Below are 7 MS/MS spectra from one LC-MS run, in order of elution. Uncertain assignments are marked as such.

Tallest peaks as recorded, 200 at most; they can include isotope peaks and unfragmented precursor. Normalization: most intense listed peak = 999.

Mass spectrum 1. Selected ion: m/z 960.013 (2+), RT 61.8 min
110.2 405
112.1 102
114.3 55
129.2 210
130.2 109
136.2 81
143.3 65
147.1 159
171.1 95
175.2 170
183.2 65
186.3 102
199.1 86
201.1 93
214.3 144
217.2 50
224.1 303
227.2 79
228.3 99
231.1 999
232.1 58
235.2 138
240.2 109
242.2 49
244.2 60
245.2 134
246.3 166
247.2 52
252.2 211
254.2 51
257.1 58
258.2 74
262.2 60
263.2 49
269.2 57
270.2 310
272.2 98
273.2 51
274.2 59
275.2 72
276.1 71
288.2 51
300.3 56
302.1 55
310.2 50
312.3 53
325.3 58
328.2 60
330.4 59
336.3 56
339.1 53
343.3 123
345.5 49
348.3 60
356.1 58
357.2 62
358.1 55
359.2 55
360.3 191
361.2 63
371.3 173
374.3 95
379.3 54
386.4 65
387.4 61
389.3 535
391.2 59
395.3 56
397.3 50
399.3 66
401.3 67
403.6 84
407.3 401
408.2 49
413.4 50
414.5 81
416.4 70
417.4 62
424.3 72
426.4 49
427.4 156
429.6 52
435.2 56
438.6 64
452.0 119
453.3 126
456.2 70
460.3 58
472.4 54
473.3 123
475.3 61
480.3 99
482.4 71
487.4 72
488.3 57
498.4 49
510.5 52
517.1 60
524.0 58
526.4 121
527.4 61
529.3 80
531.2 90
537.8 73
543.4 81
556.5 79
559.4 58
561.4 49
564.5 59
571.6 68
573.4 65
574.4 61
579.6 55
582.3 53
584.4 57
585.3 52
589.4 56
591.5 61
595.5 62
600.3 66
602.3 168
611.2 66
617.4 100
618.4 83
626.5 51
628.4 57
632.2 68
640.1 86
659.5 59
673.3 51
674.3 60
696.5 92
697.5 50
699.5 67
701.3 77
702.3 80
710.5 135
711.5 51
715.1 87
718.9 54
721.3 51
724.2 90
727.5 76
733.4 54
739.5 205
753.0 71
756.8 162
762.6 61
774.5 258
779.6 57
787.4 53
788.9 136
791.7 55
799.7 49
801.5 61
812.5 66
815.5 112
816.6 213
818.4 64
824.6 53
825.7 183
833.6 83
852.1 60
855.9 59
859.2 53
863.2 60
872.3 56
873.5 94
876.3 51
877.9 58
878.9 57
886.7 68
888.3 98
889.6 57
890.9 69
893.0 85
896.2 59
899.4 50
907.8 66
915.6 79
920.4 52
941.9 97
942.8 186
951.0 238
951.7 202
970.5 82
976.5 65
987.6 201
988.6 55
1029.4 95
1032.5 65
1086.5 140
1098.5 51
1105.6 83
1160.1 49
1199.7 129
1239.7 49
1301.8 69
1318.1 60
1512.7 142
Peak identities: y1 147.1, y2 246.3, y3 360.3, y4 473.3, y5 602.3, y7 774.5, y8 873.5, y9 987.6, y10 1086.5, y11 1199.7, y14 1512.7, y15++ 825.7, b2 270.2, b3 407.3, b7 833.6, y1-H2O 129.2, y2-H2O 228.3, y3-NH3 343.3, y5-H2O 584.4, y9-NH3 970.5, b2-H2O 252.2, b3-H2O 389.3, b5-H2O 573.4, b6-H2O 702.3, b7-H2O 815.5, b8-NH3 915.6, a2 242.2, a3 379.3, p-H2O++ 951.0, Imm-H 110.2, y3 M+1 361.2, b3 M+1 408.2, y9 M+1 988.6
Top candidate: (ac)-VKHPSEIVNVGDEINVK, 55%; else VK(ac)HPSEIVNVGDEINVK, 25%
The peaks do not settle the modification site.

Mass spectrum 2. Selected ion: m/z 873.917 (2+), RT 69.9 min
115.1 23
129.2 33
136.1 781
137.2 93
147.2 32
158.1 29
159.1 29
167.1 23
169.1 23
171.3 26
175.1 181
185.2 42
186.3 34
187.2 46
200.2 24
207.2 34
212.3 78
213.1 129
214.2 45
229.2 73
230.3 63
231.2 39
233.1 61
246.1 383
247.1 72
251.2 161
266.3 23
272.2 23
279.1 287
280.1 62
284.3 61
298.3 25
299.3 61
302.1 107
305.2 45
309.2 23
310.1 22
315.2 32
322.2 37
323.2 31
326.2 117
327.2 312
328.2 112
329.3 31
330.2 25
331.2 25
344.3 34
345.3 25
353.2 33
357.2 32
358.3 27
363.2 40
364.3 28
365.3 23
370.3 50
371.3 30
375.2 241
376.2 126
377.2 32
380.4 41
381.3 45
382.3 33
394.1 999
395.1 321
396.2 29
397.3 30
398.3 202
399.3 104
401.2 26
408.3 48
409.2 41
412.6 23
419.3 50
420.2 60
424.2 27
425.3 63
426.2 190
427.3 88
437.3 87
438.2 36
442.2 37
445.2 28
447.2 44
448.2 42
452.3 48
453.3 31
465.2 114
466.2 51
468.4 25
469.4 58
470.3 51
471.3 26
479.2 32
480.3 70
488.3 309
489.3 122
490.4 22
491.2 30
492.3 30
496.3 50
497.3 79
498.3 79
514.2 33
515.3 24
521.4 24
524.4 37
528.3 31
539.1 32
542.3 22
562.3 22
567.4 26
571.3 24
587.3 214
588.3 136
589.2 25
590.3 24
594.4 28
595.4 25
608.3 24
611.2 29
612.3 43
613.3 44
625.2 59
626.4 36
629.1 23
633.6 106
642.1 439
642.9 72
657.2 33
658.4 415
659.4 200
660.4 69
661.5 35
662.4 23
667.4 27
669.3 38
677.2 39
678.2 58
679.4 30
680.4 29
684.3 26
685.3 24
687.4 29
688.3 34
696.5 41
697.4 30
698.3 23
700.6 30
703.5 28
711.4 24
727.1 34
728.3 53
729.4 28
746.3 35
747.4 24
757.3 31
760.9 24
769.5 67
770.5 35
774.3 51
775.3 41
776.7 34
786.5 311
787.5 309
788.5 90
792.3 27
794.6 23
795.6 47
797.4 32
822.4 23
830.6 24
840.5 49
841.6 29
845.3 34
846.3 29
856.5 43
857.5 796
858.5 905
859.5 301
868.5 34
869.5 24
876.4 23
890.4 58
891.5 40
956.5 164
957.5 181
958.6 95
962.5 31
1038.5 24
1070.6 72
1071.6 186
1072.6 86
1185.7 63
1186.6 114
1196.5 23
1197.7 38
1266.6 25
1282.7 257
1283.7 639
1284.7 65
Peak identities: y1 175.1, y2 246.1, y3 375.2, y4 488.3, y5 587.3, y6 658.4, y7 786.5, y8 857.5, y9 956.5, y10 1070.6, y11 1185.7, y12 1282.7, y12++ 642.1, b2 279.1, b3 394.1, b4 465.2, b5 562.3, b6 677.2, b8 890.4, y1-NH3 158.1, y2-NH3 229.2, y3-H2O 357.2, y7-NH3 769.5, y8-NH3 840.5, b4-H2O 447.2, b7-NH3 774.3, a2 251.2, a4 437.3, b3 M+1 395.1, y4 M+1 489.3, y6 M+1 659.4, y7-NH3 M+1 770.5, y8-NH3 M+1 841.6, b8 M+1 891.5
Top candidate: YDDAPN(deam)NVAQAVIEAR, 55%; else YDDAPNN(deam)VAQAVIEAR, 35%
The peaks do not settle the modification site.

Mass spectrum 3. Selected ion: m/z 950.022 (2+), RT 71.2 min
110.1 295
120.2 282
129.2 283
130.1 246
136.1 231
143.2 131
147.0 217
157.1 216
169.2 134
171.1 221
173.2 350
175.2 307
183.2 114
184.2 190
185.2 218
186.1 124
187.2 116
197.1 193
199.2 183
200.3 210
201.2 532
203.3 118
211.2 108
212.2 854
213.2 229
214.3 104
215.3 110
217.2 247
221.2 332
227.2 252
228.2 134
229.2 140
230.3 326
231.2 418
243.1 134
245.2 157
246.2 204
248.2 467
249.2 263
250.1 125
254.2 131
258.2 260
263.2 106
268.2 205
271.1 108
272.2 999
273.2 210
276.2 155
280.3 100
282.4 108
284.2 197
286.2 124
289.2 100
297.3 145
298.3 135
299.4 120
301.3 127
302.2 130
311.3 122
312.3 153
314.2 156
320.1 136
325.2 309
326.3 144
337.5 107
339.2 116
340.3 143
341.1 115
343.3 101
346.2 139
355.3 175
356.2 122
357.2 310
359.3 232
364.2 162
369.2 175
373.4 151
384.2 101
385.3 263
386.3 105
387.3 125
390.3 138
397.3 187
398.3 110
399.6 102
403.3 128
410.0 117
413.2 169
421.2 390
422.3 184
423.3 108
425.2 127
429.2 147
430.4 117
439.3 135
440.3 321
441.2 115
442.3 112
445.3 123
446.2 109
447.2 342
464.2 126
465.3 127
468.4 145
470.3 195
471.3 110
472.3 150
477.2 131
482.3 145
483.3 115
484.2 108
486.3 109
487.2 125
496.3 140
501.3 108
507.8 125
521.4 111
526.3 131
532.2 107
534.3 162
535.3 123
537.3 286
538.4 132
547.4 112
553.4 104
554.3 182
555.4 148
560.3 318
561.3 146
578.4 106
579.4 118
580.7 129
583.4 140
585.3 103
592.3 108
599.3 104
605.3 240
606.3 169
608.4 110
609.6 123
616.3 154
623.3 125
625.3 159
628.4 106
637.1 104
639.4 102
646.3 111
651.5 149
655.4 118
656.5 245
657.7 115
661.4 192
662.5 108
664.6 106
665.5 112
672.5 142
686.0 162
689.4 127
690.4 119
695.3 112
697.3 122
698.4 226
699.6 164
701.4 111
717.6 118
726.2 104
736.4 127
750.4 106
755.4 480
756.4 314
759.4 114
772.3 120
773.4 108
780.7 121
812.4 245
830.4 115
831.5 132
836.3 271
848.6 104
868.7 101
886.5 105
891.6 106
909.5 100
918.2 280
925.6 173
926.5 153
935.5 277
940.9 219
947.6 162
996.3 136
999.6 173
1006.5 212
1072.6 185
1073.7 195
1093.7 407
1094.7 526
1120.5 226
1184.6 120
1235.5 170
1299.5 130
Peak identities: y1 147.0, y2 246.2, y3 359.3, y4 472.3, y6 698.4, y7 755.4, y8 868.7, y9 925.6, y11 1093.7, b2 201.2, b3 272.2, b4 385.3, b5 486.3, b2-H2O 183.2, b3-H2O 254.2, b5-H2O 468.4, b7-H2O 672.5, a2 173.2, a4 357.2
Top candidate: TVAITM(ox)GDPAGIGPEIIVK via the M+1 peak, 99%
Modifications: oxidation on M6
Elemental formula: C84H144N20O27S
Residues whose order the peaks leave open: T1-V2, M6-D8, P9-A10, P14-E15

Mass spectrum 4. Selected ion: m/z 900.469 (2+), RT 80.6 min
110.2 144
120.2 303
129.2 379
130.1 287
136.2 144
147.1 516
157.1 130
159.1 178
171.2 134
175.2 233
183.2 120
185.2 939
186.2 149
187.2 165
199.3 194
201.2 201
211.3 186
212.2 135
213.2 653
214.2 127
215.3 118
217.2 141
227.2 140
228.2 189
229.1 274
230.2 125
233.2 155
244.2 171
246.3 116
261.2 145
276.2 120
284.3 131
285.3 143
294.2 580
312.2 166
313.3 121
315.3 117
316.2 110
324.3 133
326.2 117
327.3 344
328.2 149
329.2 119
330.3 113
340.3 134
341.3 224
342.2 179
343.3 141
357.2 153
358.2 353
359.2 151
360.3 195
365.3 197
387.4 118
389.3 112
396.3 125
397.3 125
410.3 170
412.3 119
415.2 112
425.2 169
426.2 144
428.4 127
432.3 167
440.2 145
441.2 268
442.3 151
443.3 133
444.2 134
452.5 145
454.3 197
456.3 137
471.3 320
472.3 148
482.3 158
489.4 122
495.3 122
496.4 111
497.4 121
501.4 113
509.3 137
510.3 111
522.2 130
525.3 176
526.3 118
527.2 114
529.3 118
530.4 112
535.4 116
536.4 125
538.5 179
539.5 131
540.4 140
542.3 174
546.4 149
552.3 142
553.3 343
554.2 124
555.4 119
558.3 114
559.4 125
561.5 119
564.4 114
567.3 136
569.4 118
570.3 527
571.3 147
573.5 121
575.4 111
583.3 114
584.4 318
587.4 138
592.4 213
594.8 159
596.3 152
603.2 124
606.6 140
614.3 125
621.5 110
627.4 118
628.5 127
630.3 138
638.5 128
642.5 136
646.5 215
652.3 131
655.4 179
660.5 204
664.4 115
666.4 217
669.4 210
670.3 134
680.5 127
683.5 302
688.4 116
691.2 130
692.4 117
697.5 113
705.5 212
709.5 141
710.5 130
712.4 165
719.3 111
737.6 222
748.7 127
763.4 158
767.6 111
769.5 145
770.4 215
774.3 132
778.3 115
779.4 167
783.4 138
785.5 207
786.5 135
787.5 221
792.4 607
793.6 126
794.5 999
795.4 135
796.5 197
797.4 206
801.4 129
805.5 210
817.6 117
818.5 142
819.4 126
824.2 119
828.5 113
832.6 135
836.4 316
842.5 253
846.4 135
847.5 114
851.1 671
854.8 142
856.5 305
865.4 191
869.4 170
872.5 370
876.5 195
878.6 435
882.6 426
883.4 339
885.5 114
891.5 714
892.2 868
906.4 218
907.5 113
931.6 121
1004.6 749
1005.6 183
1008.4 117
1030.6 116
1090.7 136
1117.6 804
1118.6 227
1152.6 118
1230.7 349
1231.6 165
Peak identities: none made
Top candidate: not identified

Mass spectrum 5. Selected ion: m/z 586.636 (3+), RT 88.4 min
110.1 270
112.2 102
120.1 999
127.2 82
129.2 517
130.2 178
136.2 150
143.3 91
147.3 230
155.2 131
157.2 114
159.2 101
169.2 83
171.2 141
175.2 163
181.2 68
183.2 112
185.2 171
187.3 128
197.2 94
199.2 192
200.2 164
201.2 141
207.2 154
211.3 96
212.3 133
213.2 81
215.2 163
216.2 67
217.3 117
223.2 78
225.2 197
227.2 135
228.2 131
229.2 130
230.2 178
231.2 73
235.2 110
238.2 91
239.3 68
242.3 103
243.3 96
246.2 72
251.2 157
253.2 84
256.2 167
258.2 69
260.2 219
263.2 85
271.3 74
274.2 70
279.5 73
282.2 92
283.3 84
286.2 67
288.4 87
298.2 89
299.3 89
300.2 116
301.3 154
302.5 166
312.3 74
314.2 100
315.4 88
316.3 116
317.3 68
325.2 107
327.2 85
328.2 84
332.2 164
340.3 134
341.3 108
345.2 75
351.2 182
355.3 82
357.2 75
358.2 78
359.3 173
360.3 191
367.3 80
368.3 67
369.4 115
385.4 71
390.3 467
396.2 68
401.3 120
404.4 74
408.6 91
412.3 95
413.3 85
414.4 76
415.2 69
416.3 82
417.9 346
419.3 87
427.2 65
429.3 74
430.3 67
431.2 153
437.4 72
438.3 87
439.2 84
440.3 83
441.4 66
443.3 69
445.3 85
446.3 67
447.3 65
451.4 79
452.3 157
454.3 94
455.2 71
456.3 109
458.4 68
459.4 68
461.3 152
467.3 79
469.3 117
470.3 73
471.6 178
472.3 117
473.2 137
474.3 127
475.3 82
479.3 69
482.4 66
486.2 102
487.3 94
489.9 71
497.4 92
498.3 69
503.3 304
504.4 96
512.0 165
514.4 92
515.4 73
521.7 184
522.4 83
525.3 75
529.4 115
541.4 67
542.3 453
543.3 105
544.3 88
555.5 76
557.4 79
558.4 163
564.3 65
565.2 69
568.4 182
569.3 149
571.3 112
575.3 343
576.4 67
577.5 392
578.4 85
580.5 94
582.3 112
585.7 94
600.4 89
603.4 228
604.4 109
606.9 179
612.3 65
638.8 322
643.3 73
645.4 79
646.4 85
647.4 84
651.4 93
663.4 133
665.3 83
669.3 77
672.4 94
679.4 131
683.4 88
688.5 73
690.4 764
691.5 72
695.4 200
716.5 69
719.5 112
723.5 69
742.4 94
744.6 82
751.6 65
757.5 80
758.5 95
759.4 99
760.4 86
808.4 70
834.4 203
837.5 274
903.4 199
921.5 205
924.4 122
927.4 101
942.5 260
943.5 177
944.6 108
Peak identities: y2 260.2, y3 359.3, y4 474.3, y5 575.3, y6 690.4, y7 837.5, y7++ 419.3, y8 924.4, b2 253.2, b3 390.3, b4 503.3, b6 719.5, b7 834.4, b7++ 417.9, b8 921.5, b8++ 461.3, y1-H2O 129.2, b2-H2O 235.2, a2 225.2, Imm-H 110.1, Imm-F 120.1, b4 M+1 504.4, y6 M+1 691.5
Top candidate: (+26)-IIHLTDDSFDTDVLK, 70%

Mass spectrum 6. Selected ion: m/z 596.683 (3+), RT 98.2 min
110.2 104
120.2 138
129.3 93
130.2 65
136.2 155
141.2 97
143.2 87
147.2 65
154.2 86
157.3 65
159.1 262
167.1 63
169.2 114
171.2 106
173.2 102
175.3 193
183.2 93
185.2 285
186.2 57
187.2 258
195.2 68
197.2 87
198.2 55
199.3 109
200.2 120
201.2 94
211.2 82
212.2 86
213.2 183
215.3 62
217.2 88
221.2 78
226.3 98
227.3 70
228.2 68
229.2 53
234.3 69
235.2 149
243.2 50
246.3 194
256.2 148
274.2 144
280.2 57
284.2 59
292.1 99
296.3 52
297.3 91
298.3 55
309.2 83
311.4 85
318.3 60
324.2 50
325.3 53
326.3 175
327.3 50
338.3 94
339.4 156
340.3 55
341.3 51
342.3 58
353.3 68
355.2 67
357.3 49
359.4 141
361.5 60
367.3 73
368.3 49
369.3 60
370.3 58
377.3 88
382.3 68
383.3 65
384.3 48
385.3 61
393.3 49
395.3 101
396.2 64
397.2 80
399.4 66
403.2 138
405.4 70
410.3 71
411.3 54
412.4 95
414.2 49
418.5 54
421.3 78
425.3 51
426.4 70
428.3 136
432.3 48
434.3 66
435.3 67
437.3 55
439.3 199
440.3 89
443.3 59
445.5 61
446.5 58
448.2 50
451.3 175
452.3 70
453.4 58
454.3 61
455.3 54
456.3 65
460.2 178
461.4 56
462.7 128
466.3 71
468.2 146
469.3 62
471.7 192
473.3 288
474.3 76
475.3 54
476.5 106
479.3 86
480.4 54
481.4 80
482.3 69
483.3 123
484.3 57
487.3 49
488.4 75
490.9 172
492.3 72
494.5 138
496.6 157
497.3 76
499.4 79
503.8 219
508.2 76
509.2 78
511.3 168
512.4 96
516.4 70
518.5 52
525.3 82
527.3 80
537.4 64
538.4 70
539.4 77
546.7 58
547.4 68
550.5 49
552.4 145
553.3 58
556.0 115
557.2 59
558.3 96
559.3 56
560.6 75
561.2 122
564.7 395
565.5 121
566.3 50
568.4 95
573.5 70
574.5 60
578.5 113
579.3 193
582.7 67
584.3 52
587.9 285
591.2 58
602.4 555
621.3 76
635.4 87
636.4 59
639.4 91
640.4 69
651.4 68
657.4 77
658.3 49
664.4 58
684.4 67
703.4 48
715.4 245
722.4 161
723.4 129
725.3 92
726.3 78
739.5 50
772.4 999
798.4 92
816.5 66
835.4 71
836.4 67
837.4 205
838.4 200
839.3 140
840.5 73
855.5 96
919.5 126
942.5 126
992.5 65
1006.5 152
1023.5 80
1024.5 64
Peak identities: y1 175.3, y2 338.3, y3 451.3, y4 564.7, y5 635.4, y6 722.4, y7 837.4, y9 1023.5, b2 213.2, b5 538.4, b6 651.4, a2 185.2, Imm-Y 136.2, y3 M+1 452.3, y4 M+1 565.5, y9 M+1 1024.5
Top candidate: VLPVELISVDSALIYR via the M+1 peak, 99%
Modifications: none
Elemental formula: C83H139N19O24
Residues whose order the peaks leave open: V1-L2, P3-E5, S8-V9

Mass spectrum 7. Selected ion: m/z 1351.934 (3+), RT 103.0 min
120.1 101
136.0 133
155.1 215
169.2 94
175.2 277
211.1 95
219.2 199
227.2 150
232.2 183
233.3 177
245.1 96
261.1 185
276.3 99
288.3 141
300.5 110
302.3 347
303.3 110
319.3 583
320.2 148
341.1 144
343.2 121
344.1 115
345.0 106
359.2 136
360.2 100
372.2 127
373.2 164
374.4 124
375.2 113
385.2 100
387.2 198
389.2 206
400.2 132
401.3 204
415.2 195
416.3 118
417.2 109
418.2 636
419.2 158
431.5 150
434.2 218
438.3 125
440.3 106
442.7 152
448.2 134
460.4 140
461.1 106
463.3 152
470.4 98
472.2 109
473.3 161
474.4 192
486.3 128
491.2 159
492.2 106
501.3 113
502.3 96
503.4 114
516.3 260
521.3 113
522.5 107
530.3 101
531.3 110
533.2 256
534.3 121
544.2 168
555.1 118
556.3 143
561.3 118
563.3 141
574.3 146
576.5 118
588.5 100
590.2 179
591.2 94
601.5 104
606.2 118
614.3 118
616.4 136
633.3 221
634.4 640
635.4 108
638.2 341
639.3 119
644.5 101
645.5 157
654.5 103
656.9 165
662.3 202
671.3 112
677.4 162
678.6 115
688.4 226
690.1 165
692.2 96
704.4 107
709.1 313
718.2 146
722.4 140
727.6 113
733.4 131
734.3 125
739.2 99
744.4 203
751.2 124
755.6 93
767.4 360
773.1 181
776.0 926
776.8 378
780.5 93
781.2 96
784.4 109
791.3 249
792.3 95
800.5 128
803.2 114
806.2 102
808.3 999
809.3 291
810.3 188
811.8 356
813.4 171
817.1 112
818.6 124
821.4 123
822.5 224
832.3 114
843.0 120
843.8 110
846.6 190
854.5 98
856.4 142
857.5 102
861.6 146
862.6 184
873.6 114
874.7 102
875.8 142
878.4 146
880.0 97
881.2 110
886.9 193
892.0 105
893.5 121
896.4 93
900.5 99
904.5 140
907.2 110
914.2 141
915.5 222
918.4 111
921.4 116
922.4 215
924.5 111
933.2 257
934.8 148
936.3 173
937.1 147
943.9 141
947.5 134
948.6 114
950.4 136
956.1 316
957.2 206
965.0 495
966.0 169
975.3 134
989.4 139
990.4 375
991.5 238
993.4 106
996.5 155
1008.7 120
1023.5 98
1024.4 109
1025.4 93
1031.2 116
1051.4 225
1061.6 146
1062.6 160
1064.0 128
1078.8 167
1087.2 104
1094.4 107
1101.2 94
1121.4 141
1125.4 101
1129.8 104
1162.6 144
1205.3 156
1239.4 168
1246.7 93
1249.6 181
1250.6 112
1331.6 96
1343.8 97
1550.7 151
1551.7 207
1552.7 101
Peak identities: y2 232.2, y3 319.3, y5 533.2, y6 634.4, y7 733.4, y9 990.4, y10 1061.6, y11 1162.6, y12 1249.6, y15 1550.7, y15++ 776.0, b6 638.2, b7 709.1, b8 808.3, b9 922.4, b10 1051.4, y1 or a2 175.2, y4 or b4 418.2, Imm-F 120.1, y5 M+1 534.3, y6 M+1 635.4, b6 M+1 639.3, b8 M+1 809.3, y9 M+1 991.5, y12 M+1 1250.6
Top candidate: AMSQGM(diox)AVNENM(ox)TDDEVGMLIFAPGFSTAEQVTDVSGR, 30%; else AM(diox)SQGMAVNENM(ox)TDDEVGMLIFAPGFSTAEQVTDVSGR, 5%
The peaks do not settle the modification site.

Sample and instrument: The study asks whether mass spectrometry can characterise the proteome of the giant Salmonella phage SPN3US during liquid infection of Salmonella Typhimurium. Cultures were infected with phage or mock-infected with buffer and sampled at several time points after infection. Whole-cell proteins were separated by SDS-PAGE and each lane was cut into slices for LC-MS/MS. The sample: organism: Salmonella enterica serovar Typhimurium; material: cells; medium: M9CA medium with glucose. The enzyme used for digestion was trypsin. Spectra from Orbitrap Fusion Lumos. The fragment scans are low resolution (about ±0.5 m/z).